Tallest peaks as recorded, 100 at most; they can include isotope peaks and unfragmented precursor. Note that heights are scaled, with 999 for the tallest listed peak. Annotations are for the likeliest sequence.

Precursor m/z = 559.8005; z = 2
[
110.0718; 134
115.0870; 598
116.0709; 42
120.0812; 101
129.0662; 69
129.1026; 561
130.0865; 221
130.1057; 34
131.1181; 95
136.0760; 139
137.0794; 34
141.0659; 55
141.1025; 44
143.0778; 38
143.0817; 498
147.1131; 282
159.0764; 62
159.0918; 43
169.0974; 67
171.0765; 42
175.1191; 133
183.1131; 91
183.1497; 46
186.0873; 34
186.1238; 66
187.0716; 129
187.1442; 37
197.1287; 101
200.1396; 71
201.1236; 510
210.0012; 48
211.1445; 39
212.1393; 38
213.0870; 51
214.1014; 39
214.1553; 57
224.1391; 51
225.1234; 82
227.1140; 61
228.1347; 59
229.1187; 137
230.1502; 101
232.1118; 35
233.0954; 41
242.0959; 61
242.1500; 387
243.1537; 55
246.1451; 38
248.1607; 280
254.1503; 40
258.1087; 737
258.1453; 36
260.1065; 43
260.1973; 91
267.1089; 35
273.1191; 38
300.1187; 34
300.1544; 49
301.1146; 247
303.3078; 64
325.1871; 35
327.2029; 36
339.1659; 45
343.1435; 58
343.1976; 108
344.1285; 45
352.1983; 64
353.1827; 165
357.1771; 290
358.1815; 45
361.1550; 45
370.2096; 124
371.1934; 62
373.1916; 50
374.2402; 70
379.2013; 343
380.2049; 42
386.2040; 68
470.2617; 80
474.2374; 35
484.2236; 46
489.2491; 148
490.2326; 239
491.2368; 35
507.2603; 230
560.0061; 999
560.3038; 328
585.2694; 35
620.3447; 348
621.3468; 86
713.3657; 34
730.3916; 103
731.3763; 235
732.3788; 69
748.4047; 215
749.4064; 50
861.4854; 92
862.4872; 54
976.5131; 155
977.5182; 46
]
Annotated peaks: 147.11 (y1), 248.16 (y2), 379.20 (y3), 507.26 (y4), 620.34 (y5), 748.40 (y6), 861.49 (y7), 976.51 (y8), 143.08 (b2), 258.11 (b3), 371.19 (b4), 129.10 (y1-H2O), 130.09 (y1-NH3), 230.15 (y2-H2O), 489.25 (y4-H2O), 490.23 (y4-NH3), 730.39 (y6-H2O), 731.38 (y6-NH3), 353.18 (b4-H2O), 115.09 (a2), 343.20 (a4), 159.08 (int(AD-CO)), 187.07 (int(AD)), 201.12 (int(DL-CO)), 214.16 (int(LQ-CO)), 229.12 (int(DL)), 232.11 (int(QM-CO)), 233.10 (int(MT)), 242.15 (int(LQ)), 260.11 (int(QM)), 300.15 (int(ADL)), 343.14 (int(QMT-H2O)), 357.18 (int(DLQ)), 361.16 (int(QMT)), 370.21 (int(QIQ)), 373.19 (int(IQM)), 470.26 (int(DLQI)), 474.24 (int(IQMT)), 130.11 (y1-H2O 13C), 243.15 (int(LQ) 13C), 358.18 (int(DLQ) 13C), 380.20 (y3 13C), 491.24 (y4-NH3 13C), 621.35 (y5 13C), 732.38 (y6-NH3 13C), 749.41 (y6 13C), 862.49 (y7 13C), 977.52 (y8 13C)
Possible peptides:
1. AADLQIQMTK: high
Modified residues: none; Chemical formula: C47H83N13O16S; Precursor mass error: +5.6 ppm; Explained intensity: 65%; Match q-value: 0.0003; Precursor neutral mass: 1117.586 Da; Order not shown by the fragments: none

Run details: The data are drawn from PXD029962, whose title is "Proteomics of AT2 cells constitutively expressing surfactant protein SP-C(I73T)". The sample is from Mus musculus. Experimental condition: strain: C57BL/6J; material: isolated lung alveolar type 2 cells; genotype: Sftpc I73T knock-in (I73T/CreERT). Enzymatic digestion was performed using trypsin. Fragmentation by HCD; spectra measured on Q Exactive HF.